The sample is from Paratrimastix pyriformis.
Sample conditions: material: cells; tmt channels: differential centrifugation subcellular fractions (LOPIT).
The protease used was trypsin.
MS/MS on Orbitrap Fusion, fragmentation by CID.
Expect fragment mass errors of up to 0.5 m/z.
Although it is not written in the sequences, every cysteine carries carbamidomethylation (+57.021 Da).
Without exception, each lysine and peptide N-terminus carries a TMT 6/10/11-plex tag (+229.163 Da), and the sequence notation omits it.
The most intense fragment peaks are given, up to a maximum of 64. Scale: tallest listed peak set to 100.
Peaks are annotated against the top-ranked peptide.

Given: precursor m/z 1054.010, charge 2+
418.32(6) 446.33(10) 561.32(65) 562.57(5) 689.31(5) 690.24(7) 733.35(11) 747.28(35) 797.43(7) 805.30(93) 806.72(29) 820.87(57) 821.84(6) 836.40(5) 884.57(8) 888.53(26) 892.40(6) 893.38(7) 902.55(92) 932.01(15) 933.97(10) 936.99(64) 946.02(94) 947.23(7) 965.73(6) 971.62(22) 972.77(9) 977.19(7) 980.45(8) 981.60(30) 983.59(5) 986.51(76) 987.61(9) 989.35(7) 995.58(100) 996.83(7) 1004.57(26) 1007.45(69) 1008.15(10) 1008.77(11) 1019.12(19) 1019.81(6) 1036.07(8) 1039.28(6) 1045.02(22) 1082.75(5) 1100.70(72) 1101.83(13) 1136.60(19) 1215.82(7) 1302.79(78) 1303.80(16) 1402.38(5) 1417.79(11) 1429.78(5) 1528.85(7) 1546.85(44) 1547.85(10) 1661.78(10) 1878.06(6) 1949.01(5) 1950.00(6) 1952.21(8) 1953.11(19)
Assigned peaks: [(418.32, "a2"), (446.33, "b2"), (561.32, "b3"), (690.24, "b4"), (747.28, "b9++"), (805.30, "b5"), (820.87, "b10++"), (892.40, "b6"), (902.55, "b11++"), (946.02, "b12++"), (971.62, "y6"), (972.77, "y6 iso1"), (989.35, "b7-H2O"), (995.58, "b13++"), (1007.45, "b7"), (1045.02, "precursor-H2O++"), (1082.75, "y7-H2O"), (1100.70, "y7"), (1101.83, "y7 iso1"), (1136.60, "b8"), (1215.82, "y8"), (1302.79, "y9"), (1303.80, "y9 iso1"), (1417.79, "y10"), (1528.85, "y11-H2O"), (1546.85, "y11"), (1547.85, "y11 iso1"), (1661.78, "y12")]
Call: SEDEDSDEKFYSVV
Confidence in the match: high
Modified residues: only the fixed ones
Chemical formula: C86[13C]8H141N17[15N]2O35
Calculated monoisotopic mass: 2106.0047 Da
Backbone bonds with an ion: 12 of 13
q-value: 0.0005
Protein: DNA repair protein RAD50 (PAPYR_561, A0ABQ8UTX3)
Protein's organism: Paratrimastix pyriformis
Observed mass: 2106.005 Da
Order not fixed by the main ion series: S1-E2